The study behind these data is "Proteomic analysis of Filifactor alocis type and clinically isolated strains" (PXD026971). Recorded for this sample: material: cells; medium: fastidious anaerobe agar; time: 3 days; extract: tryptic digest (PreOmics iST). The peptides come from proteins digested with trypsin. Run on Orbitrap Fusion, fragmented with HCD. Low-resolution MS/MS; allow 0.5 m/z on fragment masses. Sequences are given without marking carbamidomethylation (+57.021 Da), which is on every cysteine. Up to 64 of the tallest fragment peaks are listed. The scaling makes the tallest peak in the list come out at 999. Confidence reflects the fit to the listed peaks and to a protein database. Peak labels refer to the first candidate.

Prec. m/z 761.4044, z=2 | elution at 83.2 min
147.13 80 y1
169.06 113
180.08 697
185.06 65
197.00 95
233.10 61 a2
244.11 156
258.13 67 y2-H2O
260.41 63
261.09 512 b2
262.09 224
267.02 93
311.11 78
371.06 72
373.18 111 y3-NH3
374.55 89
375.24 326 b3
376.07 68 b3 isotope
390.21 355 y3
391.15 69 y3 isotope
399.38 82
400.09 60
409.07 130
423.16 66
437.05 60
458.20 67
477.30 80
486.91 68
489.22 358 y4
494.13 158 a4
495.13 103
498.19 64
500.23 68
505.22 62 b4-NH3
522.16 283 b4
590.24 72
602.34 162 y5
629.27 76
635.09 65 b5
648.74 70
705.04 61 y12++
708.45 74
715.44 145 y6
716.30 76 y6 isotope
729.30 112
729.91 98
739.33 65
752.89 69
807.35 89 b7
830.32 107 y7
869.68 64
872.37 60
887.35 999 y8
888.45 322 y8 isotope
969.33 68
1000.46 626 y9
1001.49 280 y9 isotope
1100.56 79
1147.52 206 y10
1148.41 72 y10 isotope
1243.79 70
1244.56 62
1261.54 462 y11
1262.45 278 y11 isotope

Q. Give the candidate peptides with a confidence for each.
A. LM(+15.99)NFIGDIIVNEK, probability 0.99

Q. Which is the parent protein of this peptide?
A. Pyruvate carboxylase (pyc, D6GSB6), residues 472 to 484.

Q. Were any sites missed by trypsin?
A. No, none.

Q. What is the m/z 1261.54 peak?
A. m/z: 1261.54 | Ion: y11 | Description: the last 11 residues (NFIGDIIVNEK), charge 1+